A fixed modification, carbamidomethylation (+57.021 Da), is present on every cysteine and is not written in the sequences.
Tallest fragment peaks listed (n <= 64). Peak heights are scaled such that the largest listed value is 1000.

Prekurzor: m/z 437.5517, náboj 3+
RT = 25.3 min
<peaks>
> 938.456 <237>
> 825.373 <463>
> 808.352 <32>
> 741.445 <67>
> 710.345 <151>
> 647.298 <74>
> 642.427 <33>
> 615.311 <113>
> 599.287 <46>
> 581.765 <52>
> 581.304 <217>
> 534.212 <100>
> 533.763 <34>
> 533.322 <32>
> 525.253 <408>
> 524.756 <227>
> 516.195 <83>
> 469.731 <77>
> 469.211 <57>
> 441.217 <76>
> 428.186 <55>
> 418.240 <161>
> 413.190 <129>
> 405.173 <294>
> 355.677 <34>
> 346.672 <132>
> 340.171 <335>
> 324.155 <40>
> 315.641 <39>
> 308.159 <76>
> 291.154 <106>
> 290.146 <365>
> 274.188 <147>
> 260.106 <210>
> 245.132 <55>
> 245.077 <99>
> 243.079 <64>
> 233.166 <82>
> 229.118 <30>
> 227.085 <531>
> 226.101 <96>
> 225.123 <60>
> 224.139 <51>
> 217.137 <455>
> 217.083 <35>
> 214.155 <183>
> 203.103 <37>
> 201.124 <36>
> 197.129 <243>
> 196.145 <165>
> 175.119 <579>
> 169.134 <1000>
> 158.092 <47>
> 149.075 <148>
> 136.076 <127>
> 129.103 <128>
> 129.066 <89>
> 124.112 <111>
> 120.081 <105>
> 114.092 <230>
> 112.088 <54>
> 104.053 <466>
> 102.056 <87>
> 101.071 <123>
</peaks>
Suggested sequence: LMQIDEYKDR
Conf.: secure
Modifications: none | Elemental formula: C56H91N15O19S | Monoisotopic mass: 1309.6336 Da | Precursor error: -0.3 ppm | Cleavages seen: 9 of 9 | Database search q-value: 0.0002 | Residues the ladder does not order: none
Peak assignments:
* 101.07 = immonium Q
* 102.06 = immonium E
* 104.05 = immonium M
* 112.09 = immonium R-NH3
* 136.08 = immonium Y
* 158.09 = y1-NH3
* 175.12 = y1
* 201.12 = ID-CO internal
* 217.08 = DE-CO internal
* 217.14 = a2
* 229.12 = ID internal
* 245.08 = DE internal
* 245.13 = b2
* 260.11 = MQ internal
* 290.15 = y2
* 291.15 = y4^2+
* 346.67 = y5-H2O^2+
* 355.68 = y5^2+
* 413.19 = y6^2+
* 418.24 = y3
* 469.73 = y7^2+
* 524.76 = y8-H2O^2+
* 525.25 = y8-NH3^2+
* 533.76 = y8^2+
* 581.30 = y4
* 599.29 = y9^2+
* 710.35 = y5
* 808.35 = y6-NH3
* 825.37 = y6
* 938.46 = y7

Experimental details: Proteins were digested with trypsin. Note that the data were acquired on Q Exactive HF with HCD fragmentation.